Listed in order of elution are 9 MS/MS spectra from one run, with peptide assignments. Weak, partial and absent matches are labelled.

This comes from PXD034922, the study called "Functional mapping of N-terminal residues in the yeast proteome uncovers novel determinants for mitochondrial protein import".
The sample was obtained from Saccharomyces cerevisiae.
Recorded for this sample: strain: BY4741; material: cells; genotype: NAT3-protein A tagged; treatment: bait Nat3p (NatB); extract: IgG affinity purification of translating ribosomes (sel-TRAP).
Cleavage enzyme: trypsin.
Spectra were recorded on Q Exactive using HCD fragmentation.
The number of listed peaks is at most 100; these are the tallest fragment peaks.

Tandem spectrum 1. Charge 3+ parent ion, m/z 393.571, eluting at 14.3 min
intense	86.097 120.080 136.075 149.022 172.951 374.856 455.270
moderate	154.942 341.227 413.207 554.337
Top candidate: RIANVLVHEK
Confidence: very likely, 90%
Identified fragments:
mz,ion
86.097,imm L/I
341.227,b3
413.207,y3
455.270,b4
554.337,b5

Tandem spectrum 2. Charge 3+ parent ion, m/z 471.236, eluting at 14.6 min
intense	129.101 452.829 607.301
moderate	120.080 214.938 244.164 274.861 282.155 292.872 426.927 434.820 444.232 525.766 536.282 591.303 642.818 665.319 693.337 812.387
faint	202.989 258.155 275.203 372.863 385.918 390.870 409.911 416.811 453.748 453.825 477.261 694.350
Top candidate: RTWFQSESDKK
Confidence: very likely, 90%
Identified fragments:
mz,ion
120.080,imm F
129.101,y1-18
258.155,b2
275.203,y2
444.232,b3
477.261,y4
591.303,b4
693.337,y6

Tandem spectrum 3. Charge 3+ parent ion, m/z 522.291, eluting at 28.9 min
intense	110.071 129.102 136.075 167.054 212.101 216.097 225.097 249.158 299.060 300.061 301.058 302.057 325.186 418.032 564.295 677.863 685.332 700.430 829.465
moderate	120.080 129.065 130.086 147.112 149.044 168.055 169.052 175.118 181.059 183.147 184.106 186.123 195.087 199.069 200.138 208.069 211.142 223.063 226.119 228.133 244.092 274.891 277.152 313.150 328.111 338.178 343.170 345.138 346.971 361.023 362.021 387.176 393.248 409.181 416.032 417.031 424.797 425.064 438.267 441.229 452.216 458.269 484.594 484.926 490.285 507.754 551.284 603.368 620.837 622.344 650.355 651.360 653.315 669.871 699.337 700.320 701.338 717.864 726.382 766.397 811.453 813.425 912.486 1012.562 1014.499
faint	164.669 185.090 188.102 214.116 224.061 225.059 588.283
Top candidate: IPNILSNKPGQNNR
Confidence: near certain, 99%
Identified fragments:
mz,ion
175.118,y1
183.147,a2
211.142,b2
325.186,b3
343.170,y6(2+)
438.267,b4
484.594,y13(3+)
507.754,y9(2+)
564.295,y10(2+)
588.283,y5
620.837,y11(2+)
677.863,y12(2+)
685.332,y6
717.864,y13-17(2+)
726.382,y13(2+)
813.425,y7
1014.499,y9

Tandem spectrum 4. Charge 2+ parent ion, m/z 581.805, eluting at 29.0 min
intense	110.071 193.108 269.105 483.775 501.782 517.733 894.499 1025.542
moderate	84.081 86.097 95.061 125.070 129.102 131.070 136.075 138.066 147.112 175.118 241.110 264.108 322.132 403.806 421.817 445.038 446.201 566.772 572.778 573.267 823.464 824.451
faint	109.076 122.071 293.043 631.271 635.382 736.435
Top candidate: HMASTIALYR
Confidence: near certain, 99%
Identified fragments:
mz,ion
86.097,imm L/I
110.071,imm H
136.075,imm Y
175.118,y1
241.110,a2
269.105,b2
322.132,b3-18
635.382,y5
736.435,y6
823.464,y7
894.499,y8
1025.542,y9

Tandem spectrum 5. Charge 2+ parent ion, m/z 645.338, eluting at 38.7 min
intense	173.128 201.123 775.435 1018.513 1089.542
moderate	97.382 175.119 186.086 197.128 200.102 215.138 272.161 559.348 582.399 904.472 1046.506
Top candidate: SIANEESSLALR
Confidence: near certain, 99%
Identified fragments:
mz,ion
173.128,a2
175.119,y1
186.086,internal AN
201.123,b2
272.161,b3
559.348,y5
775.435,y7
904.472,y8
1018.513,y9
1089.542,y10

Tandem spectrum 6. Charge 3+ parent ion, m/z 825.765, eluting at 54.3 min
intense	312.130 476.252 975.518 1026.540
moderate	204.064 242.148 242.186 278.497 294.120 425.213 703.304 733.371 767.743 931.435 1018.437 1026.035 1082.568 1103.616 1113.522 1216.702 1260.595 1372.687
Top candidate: SSHIDYLDSIQLKPTTLSPTMK
Confidence: very likely, 90%
Identified fragments:
mz,ion
242.148,internal IQ
242.186,internal LK
294.120,b3-18
312.130,b3
425.213,b4
476.252,y4
703.304,b6
767.743,y20(3+)
975.518,y9
1018.437,b9
1026.035,y18(2+)
1026.540,y18(2+) 13C
1082.568,y19(2+)
1103.616,y10
1113.522,b10-18
1216.702,y11
1372.687,b12

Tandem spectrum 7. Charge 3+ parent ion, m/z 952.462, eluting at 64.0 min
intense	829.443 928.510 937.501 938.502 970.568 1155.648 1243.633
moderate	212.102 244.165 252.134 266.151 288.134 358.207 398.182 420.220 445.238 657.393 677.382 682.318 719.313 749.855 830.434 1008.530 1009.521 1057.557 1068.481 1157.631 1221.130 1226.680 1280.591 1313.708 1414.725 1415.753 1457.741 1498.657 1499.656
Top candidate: WTQSLANETTHETIWEVGDLVSNPK
Confidence: very likely, 90%
Identified fragments:
mz,ion
244.165,y2
288.134,b2
358.207,y3
398.182,b3-18
445.238,y4
657.393,y6
829.443,y8
928.510,y9
1057.557,y10
1243.633,y11
1457.741,y13
1499.656,b13

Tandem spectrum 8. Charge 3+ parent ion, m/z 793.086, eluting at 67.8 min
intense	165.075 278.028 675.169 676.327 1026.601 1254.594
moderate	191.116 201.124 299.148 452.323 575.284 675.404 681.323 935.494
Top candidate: AFENLKPLLPPFSELQYNEK
Confidence: toss-up, 60%
Identified fragments:
mz,ion
191.116,a2
452.323,internal LKPL
575.284,b5
676.327,y11(2+)
681.323,y5
1026.601,b9
1254.594,y10

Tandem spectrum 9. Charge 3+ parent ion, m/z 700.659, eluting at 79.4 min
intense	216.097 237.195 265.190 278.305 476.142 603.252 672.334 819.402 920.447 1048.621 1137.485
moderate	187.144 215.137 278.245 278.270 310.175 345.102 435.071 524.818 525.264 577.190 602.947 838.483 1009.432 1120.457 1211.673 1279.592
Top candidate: LTMDNDIFTETFFNTYK
Confidence: very likely, 90%
Identified fragments:
mz,ion
187.144,a2
215.137,b2
310.175,y2
345.102,internal DND
476.142,internal MDND
525.264,y4
672.334,y5
819.402,y6
920.447,y7
1279.592,y10-18